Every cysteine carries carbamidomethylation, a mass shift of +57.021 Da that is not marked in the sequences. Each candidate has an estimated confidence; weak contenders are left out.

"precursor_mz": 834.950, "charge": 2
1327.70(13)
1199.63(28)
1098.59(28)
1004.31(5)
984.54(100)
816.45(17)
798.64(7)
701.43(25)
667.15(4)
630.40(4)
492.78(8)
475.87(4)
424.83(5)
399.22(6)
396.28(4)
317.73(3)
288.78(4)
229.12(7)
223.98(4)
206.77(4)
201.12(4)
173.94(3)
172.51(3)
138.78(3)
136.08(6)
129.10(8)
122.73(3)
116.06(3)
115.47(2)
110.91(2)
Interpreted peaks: 201.12 [a2], 229.12 [b2], 399.22 [b4], 492.78 [y10(2+)], 630.40 [y6], 701.43 [y7], 816.45 [y8], 984.54 [y10], 1098.59 [y11], 1199.63 [y12], 1327.70 [y14]
Putative peptide: DLLGATNPAN[+0.9840]ALAGTLR - 99%
Calculated monoisotopic mass: 1667.8842 Da
Explained intensity: 76%
Stretches of unproven order: D1-L2, P8-A9, L12-R17

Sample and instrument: Proteolytic enzyme: trypsin. What were the spectra measured on? Orbitrap Fusion Lumos. Fragment m/z values are singly charged equivalents where a charge could be assigned, and as recorded otherwise.